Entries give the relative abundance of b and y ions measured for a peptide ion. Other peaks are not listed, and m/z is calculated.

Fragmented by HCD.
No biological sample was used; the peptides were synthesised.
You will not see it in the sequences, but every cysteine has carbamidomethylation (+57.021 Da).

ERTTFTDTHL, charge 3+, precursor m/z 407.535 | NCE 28
132.10 18 y1
244.63 1 b4 2+
269.16 59 y2
286.15 11 b2
293.65 7 y5 2+
368.68 3 b6 2+
370.21 47 y3
387.20 13 b3
426.20 13 b7 2+
468.23 3 y8 2+
485.24 54 y4
488.25 100 b4
546.28 1 y9 2+
586.28 71 y5
635.31 33 b5
733.35 6 y6
935.45 3 y8

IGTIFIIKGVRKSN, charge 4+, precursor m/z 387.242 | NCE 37
133.06 8 y1
171.11 27 b2
385.24 10 b4
394.74 25 y7 2+
451.28 26 y8 2+
507.82 16 y9 2+
581.36 22 y10 2+
660.38 100 y6
788.47 80 y7
901.56 44 y8

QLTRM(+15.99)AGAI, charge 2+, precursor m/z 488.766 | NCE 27
132.10 100 y1
203.14 41 y2
242.15 17 b2
260.16 7 y3
331.20 2 y4
359.19 5 b6 2+
387.70 28 b7 2+
423.22 41 b8 2+
499.30 4 b4
634.33 13 y6
646.33 4 b5
717.37 18 b6
735.38 81 y7
774.39 32 b7
845.43 64 b8
848.47 14 y8

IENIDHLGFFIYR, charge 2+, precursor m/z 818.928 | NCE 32
175.12 27 y1
357.18 42 b3
526.79 20 y8 2+
585.29 9 b5
598.33 10 y4
697.86 18 y11 2+
722.35 22 b6
745.40 7 y5
762.39 18 y12 2+
802.42 100 y6
835.43 14 b7
915.51 54 y7
1039.52 8 b9
1052.57 61 y8
1167.59 64 y9
1280.68 9 y10
1394.72 31 y11

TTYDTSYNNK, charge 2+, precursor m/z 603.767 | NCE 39
147.11 31 y1
203.10 100 b2
261.16 67 y2
375.20 94 y3
538.26 56 y4
625.29 46 y5
726.34 75 y6
841.37 91 y7
1004.43 49 y8
1105.48 7 y9

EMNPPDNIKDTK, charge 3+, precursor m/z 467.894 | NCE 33
147.11 27 y1
248.16 87 y2
261.09 10 b2
359.71 1 y6 2+
363.19 9 y3
375.13 2 b3
417.22 3 y7 2+
465.75 47 y8 2+
491.28 9 y4
514.27 100 y9 2+
520.25 1 b9 2+
571.30 2 y10 2+
604.37 3 y5
718.41 10 y6
833.44 8 y7
930.49 31 y8
1027.54 2 y9

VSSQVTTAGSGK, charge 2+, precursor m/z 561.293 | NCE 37
147.11 29 y1
187.11 35 b2
204.13 17 y2
291.17 20 y3
348.19 49 y4
419.22 39 y5
520.27 40 y6
621.32 100 y7
720.39 79 y8
831.42 12 b9
848.45 14 y9
935.48 37 y10
1022.51 20 y11

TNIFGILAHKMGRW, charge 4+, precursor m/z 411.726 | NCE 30
205.10 50 y1
216.10 53 b2
295.82 3 y7 3+
329.18 14 b3
333.52 9 y8 3+
407.71 84 y6 2+
418.22 14 y3
439.24 3 y11 3+
443.23 66 y7 2+
476.25 2 b4
499.77 100 y8 2+
533.27 15 b5
549.26 45 y4
556.31 21 y9 2+
584.82 60 y10 2+
658.36 42 y11 2+
677.36 61 y5
814.41 18 y6
885.45 12 y7
998.54 3 y8

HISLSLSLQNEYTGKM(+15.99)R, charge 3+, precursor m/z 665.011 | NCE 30
175.12 52 y1
251.15 100 b2
386.19 21 y6 2+
507.27 18 y4
507.74 20 y8 2+
538.30 18 b5
571.77 18 y9 2+
608.32 36 y5
611.82 17 b11 2+
628.31 23 y10 2+
651.38 14 b6
671.82 10 y11 2+
738.41 48 b7
771.38 90 y6
771.88 16 y13 2+
772.39 35 b14 2+
828.42 21 y14 2+
871.94 80 y15 2+
900.42 23 y7
928.48 25 y16 2+
1014.47 48 y8

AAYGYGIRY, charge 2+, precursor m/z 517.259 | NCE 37
143.08 10 b2
306.14 1 b3
336.18 1 y5 2+
338.18 5 y2
363.17 1 b4
446.22 1 y7 2+
451.27 3 y3
508.29 37 y4
671.35 26 y5
728.37 100 y6
891.44 31 y7
962.47 5 y8

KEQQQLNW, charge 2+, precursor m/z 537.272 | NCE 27
205.10 83 y1
258.14 3 b2
319.14 67 y2
321.66 19 b5 2+
378.21 8 b6 2+
386.20 13 b3
432.22 8 y3
435.23 4 b7 2+
514.26 15 b4
560.28 4 y4
642.32 44 b5
755.40 85 b6
869.45 100 b7

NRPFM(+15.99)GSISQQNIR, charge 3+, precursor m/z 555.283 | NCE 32
175.12 13 y1
258.14 1 b4 2+
271.15 14 b2
288.20 4 y2
329.69 1 y5 2+
331.66 12 b5 2+
360.17 5 b6 2+
373.20 4 y6 2+
402.25 12 y3
403.68 15 b7 2+
460.23 4 b8 2+
503.74 4 b9 2+
515.27 19 b4
530.30 29 y4
658.36 27 y5
662.31 9 b5
697.35 2 y12 2+
719.33 12 b6
745.40 100 y6
806.36 28 b7
858.48 20 y7
919.45 9 b8
945.51 3 y8
1002.53 9 y9
1006.48 2 b9

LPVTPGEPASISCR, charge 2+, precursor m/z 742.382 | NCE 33
175.12 5 y1
211.14 26 b2
310.21 11 b3
335.15 1 y2
395.70 5 y7 2+
411.26 16 b4
422.18 4 y3
535.27 2 y4
537.26 14 y10 2+
587.78 8 y11 2+
622.30 4 y5
685.84 3 y13 2+
693.33 3 y6
694.38 1 b7
790.39 48 y7
919.43 4 y8
976.45 13 y9
1073.50 100 y10
1174.55 20 y11
1273.62 12 y12
1370.67 1 y13

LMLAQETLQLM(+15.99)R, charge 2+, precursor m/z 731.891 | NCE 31
175.12 60 y1
245.13 100 b2
322.15 7 y2
358.22 35 b3
429.25 5 b4
435.24 14 y3
563.30 17 y4
676.38 10 y5
686.35 4 b6
777.43 27 y6
787.40 3 b7
906.47 27 y7
1034.53 32 y8
1105.57 37 y9
1218.65 16 y10